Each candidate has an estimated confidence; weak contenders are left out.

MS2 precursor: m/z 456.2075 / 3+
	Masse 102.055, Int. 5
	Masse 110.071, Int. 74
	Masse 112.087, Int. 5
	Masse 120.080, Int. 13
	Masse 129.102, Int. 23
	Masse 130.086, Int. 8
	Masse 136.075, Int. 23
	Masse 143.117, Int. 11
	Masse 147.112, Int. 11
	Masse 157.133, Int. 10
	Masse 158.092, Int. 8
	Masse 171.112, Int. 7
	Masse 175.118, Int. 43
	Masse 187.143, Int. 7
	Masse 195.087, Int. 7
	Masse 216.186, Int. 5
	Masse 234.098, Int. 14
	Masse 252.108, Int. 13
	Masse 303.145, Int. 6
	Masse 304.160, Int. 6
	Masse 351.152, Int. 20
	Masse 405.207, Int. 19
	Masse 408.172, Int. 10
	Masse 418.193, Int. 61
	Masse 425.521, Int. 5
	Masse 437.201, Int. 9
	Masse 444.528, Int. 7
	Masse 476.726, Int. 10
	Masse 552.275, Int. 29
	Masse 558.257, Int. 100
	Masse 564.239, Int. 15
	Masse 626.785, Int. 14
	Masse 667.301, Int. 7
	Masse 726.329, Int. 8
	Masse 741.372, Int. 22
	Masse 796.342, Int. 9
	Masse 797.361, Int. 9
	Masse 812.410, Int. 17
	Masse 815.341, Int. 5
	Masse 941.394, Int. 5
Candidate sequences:
#1 GGHYREDFTT[+27.9949]R - 80%
#2 GGHYREDFT[+27.9949]TR - 5%
Ion assignments for the leading candidate:
E immonium: 102.055
H immonium: 110.071
R-NH3 immonium: 112.087
F immonium: 120.080
Y immonium: 136.075
y1-NH3: 158.092
y1: 175.118
int GH: 195.087
b3-H2O: 234.098
b3: 252.108
y2: 304.160
y3: 405.207
b7^2: 408.172
y9^3: 418.193
y10^3: 437.201
y7^2: 476.726
y4: 552.275
y8^2: 558.257
int YRED: 564.239
y9^2: 626.785
y5: 667.301
y6: 796.342
b7: 815.341

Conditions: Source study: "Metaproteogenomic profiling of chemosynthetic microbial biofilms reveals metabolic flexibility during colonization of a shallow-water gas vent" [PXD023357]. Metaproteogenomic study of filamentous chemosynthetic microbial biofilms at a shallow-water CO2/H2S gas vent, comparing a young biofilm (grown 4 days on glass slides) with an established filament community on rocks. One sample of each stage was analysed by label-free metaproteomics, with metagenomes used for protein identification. Experimental condition: organism: microbial mat metagenome (Epsilon- and Gammaproteobacteria); material: filamentous microbial biofilm; setting: shallow-water marine gas vent, about 3 m depth; extract: total protein, Laemmli buffer and urea, in-gel trypsin digest; method: label-free nanoLC-MS/MS, C18, Q Exactive HF, data-dependent acquisition. enzyme=trypsin.